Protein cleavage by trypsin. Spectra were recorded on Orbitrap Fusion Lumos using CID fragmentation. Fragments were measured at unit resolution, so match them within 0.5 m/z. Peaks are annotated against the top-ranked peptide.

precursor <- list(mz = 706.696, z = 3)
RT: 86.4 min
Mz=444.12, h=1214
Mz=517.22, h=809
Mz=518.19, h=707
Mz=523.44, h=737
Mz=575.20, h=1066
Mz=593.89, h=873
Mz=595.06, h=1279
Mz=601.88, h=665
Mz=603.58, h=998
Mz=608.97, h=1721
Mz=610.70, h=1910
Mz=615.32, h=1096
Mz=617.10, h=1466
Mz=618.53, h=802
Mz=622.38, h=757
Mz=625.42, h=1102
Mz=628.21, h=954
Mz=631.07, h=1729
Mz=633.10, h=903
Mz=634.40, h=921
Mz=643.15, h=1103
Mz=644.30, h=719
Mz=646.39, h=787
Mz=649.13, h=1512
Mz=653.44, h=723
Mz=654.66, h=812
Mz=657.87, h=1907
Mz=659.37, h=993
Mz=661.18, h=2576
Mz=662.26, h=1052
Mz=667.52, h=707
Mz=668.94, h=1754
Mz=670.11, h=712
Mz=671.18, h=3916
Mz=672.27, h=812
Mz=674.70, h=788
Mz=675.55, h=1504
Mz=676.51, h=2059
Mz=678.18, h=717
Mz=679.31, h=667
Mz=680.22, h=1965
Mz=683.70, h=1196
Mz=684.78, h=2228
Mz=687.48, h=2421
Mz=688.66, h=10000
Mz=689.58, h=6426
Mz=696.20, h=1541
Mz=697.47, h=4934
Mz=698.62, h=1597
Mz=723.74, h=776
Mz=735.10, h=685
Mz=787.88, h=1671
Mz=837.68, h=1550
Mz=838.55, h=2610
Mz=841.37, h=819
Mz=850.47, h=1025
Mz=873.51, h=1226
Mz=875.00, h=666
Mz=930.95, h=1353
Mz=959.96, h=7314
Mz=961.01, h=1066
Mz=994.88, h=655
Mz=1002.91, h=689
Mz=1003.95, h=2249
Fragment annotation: y6 688.66, y17++ 959.96, y12-H2O++ 671.18, y12++ 680.22, b11++ 617.10, y10++ 575.20
Proposed peptides: {"ISGW(+15.99)TQALPDM(+15.99)VVSHLFGK": "very weak", "ISGWTQALP(+15.99)DM(+15.99)VVSHLFGK": "very weak"}
The doubt is over which residue is modified.